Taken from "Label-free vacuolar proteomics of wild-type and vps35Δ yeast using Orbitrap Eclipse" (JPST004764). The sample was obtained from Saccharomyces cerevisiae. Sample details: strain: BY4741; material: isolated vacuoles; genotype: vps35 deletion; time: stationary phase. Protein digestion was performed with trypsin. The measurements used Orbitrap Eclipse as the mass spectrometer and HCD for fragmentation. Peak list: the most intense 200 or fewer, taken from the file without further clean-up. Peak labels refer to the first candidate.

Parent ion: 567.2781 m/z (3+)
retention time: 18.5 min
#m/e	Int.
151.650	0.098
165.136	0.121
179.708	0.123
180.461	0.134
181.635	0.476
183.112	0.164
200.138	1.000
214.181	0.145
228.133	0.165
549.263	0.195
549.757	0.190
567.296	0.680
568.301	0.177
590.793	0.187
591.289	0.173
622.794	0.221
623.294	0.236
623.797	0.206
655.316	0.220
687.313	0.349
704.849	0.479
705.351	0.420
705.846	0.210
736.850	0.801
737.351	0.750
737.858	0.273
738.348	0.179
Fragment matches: y8++ (549.263) | y9++ +F (622.794) | y10++ +E (687.313) | y11++ +V (736.850) | b2 +NI (228.133) | y9-CH4SO++ (590.793) | y10-CH4SO++ (655.316) | y11-CH4SO++ (704.849) | a2 (200.138) | y9++ M+1 (623.294) | y9++ M+2 (623.797) | y11-CH4SO++ M+1 (705.351) | y11++ M+1 (737.351) | y11++ M+2 (737.858)
Interpretation: NIVEFHSDHM(ox)K(cm)IR
Posterior probability: 0.35
Other possibilities: other (0.65)
Precursor neutral mass: 1698.812 Da